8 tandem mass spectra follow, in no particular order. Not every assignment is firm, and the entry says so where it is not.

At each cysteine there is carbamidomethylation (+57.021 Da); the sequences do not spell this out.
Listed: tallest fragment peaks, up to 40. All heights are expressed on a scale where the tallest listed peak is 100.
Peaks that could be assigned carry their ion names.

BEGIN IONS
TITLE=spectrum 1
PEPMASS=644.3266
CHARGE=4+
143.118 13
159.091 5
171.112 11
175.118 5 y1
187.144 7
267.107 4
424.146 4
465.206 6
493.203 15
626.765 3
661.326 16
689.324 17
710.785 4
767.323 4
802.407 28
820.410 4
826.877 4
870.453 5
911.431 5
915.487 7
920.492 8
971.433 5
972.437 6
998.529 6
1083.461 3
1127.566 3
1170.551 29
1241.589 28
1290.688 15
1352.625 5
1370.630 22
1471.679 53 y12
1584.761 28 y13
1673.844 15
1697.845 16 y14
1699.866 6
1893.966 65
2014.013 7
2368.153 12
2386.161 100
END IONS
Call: SNTQAERSIIGMIDM(+15.99)FHKYTGR at M+3
Probability: 0.20
Other contenders: SN(+0.98)TQAERSIIGMIDM(+15.99)FHKYTGR at M+2 [0.05]
Deamidation and a 13C precursor both add about 1 Da.

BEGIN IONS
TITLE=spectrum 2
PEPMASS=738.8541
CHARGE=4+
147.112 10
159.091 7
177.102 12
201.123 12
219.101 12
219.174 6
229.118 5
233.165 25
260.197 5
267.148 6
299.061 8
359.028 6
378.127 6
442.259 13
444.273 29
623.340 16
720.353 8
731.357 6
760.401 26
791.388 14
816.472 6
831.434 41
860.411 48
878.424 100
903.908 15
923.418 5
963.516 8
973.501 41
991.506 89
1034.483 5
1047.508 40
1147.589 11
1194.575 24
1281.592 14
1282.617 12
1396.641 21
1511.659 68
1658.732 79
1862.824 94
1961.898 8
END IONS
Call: none found

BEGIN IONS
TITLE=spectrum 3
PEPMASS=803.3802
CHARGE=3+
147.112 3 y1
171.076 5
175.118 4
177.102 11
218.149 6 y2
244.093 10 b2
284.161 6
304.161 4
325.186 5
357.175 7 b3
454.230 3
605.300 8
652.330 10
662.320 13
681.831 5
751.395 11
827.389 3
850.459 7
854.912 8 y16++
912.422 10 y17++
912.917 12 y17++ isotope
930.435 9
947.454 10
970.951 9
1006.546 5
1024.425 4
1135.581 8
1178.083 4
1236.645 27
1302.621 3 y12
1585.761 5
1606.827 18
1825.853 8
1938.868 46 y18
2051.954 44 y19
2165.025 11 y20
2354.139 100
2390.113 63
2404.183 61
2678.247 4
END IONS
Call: QDILDDSGYVSAYK(+14.02)NAGTYDAK
Probability: 0.30
Other contenders: QDILDDSGYVSAYKNAGTYD(+14.02)AK [0.05]
Too few site-determining ions to place the modification firmly.

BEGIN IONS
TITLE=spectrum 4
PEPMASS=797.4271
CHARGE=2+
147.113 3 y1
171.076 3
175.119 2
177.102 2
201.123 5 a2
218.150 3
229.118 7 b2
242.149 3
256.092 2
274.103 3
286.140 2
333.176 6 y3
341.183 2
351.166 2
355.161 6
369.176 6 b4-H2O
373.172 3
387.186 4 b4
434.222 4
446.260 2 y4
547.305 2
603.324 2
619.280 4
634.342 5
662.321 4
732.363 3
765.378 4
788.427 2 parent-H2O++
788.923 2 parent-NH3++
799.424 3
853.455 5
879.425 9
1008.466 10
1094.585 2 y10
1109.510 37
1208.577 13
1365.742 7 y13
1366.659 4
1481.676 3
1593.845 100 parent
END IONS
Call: VEASISK(+14.02)ANSFLGEK
Probability: 0.35

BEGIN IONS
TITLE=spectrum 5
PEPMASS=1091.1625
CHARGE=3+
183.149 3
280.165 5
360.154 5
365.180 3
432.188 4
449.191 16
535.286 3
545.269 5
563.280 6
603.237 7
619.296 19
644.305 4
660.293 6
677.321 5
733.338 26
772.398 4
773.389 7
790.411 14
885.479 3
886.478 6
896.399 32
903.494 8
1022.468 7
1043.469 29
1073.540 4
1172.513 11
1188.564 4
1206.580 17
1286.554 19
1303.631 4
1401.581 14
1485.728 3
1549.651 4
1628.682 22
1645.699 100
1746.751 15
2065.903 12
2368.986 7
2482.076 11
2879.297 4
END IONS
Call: unidentified

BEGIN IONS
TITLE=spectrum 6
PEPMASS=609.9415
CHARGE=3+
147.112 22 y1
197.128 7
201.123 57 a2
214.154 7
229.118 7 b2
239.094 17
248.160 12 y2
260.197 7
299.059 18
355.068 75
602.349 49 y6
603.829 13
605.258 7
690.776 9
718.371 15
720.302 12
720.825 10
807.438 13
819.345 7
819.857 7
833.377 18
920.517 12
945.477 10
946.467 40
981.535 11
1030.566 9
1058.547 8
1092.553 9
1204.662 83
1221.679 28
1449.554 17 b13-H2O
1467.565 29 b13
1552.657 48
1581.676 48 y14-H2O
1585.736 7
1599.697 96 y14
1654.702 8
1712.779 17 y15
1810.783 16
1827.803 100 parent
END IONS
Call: DICEEQVNSLPGSITK plus a calcium ion in place of two protons (+37.947 Da), site not determined
Probability: 0.40

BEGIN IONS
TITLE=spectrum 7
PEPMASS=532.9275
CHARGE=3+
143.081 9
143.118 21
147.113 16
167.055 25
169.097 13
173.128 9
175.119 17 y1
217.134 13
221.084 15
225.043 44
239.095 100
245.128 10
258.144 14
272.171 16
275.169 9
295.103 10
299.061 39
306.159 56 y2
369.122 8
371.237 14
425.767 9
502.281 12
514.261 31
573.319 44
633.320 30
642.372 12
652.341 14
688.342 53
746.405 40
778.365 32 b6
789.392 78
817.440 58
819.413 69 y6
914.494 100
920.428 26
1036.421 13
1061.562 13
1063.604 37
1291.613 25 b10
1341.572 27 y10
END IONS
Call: LK(+14.02)DYEDLREDMR
Probability: 0.35

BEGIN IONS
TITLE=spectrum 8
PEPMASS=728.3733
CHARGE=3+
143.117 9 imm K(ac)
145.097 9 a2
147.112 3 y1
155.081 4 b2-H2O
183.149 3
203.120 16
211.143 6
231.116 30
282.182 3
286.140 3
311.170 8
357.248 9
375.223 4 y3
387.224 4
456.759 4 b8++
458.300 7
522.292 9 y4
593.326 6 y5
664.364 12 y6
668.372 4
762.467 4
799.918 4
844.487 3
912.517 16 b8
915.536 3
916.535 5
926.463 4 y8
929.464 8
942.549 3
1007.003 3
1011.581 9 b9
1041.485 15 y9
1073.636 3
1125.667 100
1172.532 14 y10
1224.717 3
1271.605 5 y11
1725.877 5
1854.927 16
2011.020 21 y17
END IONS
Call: ATKEQLK(+42.01)AVMDDFAAFVEK
Probability: 0.60
Other contenders: ATK(+42.01)EQLKAVMDDFAAFVEK [0.30]
Too few site-determining ions to place the modification firmly.

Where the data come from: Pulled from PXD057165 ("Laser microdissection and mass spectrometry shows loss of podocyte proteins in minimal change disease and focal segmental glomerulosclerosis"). The biological material was derived from Homo sapiens. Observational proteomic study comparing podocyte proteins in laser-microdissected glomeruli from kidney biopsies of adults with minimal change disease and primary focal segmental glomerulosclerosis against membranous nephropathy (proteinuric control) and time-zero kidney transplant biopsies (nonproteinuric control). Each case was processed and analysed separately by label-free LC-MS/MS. Protein cleavage by trypsin. The experiment used Q Exactive as its mass spectrometer.